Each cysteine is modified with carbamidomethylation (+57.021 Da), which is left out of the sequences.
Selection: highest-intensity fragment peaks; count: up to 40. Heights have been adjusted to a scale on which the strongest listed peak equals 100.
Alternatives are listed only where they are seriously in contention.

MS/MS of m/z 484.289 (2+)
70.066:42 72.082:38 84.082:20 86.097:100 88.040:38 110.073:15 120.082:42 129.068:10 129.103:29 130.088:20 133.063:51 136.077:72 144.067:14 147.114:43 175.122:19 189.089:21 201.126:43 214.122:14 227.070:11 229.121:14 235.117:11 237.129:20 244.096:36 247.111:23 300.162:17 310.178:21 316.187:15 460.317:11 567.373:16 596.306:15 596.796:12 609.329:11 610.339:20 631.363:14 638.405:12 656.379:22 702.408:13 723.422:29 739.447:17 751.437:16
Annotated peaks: none made
Best candidate: unidentified

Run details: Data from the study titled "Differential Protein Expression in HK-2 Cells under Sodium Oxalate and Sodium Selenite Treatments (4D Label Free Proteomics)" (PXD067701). In terms of species, the sample is from Homo sapiens. Sample conditions: strain: HK-2; material: cells; treatment: sodium oxalate. Enzyme: trypsin. Setup: Q Exactive, HCD.